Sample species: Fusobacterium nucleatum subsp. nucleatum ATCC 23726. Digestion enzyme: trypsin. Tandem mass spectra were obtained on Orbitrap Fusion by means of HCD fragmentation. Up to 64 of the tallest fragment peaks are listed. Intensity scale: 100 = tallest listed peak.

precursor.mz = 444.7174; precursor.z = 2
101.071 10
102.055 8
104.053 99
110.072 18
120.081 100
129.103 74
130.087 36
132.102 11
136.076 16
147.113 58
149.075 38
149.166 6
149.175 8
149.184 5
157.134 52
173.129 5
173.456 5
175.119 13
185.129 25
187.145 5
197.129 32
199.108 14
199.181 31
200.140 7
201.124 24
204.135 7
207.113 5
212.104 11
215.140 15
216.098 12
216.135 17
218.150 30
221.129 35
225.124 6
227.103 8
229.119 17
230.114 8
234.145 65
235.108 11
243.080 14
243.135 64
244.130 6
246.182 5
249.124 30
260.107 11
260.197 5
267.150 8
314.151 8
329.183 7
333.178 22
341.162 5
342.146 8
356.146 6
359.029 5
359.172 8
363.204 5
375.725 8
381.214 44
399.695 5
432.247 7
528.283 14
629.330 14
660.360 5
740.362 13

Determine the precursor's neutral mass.
Using (m/z − 1.00728) × 2, the mass is 887.420 Da.

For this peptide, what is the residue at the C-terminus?
Lysine, symbol K.

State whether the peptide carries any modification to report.
Modifications to report: none.

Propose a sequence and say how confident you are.
MQTFFSK
Reliability: 0.99
Other possibilities: none close

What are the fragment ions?
y1 at 147.11; y2 at 234.15; y3 at 381.21; y4 at 528.28; y5 at 629.33; b2 at 260.11; y1-18 at 129.10; y1-17 at 130.09; y2-18 at 216.14; y3-18 at 363.20; y6-17 at 740.36; b2-17 at 243.08; imm(Q) at 101.07; imm(M) at 104.05; imm(F) at 120.08